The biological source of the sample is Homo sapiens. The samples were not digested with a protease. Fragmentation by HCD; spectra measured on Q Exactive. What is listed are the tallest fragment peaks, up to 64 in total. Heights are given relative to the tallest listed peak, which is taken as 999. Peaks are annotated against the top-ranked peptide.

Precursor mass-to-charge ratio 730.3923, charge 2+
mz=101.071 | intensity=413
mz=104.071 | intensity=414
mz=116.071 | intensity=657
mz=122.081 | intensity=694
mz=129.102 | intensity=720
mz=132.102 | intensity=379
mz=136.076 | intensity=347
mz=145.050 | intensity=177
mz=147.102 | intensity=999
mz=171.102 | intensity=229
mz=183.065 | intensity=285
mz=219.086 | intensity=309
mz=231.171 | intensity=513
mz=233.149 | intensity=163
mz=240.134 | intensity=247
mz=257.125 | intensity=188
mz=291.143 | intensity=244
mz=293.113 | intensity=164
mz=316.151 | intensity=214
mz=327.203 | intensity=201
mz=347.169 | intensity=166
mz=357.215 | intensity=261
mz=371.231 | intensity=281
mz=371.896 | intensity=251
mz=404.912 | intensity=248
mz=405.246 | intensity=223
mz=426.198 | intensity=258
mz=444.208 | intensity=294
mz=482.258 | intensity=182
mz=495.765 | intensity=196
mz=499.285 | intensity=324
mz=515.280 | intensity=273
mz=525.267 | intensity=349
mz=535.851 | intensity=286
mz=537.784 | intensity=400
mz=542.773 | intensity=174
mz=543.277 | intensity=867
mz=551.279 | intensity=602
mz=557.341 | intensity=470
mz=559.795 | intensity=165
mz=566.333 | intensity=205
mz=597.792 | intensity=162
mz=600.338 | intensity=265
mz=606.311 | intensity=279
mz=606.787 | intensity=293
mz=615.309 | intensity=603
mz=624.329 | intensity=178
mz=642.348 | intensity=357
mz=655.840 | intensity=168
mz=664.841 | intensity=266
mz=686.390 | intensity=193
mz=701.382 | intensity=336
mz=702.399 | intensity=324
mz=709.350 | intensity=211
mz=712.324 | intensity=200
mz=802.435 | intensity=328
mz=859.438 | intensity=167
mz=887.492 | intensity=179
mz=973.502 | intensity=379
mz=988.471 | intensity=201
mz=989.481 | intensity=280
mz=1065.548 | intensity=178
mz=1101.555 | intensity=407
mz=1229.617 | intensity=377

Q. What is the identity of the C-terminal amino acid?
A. Leucine or isoleucine, symbol L/I.

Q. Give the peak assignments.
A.
m/z 101.071: immonium Q
m/z 132.102: y1
m/z 231.171: y2
m/z 240.134: b2-H2O
m/z 371.231: b3
m/z 482.258: b4-NH3
m/z 499.285: b4
m/z 542.773: b10-NH3(2+)
m/z 551.279: b10(2+)
m/z 600.338: b5
m/z 606.311: b11-H2O(2+)
m/z 606.787: b11-NH3(2+)
m/z 615.309: b11(2+)
m/z 655.840: b12-H2O(2+)
m/z 664.841: b12(2+)
m/z 701.382: b6
m/z 802.435: b7
m/z 859.438: b8
m/z 973.502: b9
m/z 1101.555: b10
m/z 1229.617: b11

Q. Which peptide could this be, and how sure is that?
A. KEIQTTTGNQQVL
Probability correct: 99%

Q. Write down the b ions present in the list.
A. b3, b4, b5, b6, b7, b8, b9, b10, b11 and b12.